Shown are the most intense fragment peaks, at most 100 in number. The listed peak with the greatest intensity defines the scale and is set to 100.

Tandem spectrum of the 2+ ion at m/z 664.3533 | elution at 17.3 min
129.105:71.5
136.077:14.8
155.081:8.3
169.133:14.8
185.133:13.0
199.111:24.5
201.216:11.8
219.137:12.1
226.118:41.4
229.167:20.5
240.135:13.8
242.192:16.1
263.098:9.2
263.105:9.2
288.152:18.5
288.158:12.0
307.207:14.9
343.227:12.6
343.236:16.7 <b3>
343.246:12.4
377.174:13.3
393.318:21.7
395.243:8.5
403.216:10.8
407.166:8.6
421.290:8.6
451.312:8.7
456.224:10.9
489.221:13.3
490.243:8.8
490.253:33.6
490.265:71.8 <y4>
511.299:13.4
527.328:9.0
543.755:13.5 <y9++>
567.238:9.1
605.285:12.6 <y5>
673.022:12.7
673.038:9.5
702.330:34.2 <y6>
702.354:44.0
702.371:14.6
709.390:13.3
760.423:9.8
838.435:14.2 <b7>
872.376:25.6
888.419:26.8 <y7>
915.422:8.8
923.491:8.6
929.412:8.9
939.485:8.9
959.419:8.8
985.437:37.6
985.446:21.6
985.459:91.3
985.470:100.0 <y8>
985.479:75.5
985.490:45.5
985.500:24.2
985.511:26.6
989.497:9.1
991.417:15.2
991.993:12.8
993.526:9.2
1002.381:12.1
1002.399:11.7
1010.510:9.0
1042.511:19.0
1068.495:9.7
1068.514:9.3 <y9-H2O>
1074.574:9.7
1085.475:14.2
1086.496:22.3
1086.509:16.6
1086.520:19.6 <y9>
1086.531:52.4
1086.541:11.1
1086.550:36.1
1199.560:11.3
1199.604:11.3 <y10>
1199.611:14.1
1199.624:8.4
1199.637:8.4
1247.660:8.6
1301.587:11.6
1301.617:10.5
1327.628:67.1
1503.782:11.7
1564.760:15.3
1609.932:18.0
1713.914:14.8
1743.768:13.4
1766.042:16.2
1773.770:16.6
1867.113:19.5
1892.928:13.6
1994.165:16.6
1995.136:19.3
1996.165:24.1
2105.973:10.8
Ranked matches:
1) KITPWPDSRDL (0.99)
PTMs: none
Calculated mass: 1326.6932 Da
Error: -0.9 ppm
Matched intensity: 17%
Backbone bonds with an ion: 7 of 10
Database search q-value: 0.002
Species: Homo sapiens
Measured neutral mass: 1326.692 Da
Order not shown by the fragments: S8-L11

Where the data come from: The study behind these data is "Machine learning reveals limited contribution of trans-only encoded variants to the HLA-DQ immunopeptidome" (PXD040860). Material from Homo sapiens was analysed. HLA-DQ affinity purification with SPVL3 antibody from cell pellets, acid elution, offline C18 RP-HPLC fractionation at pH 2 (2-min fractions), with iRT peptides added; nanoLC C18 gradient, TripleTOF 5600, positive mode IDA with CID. Experimental condition: run type: fraction series; strain: IHW09084; material: HLA-homozygous B lymphoblastoid cells; medium: RPMI with 15% fetal bovine serum and sodium pyruvate; extract: HLA-DQ-bound peptides (SPVL3 antibody affinity eluate); fraction: RP-HPLC fraction 21. Protease digestion: not performed. Which instrument? TripleTOF 5600.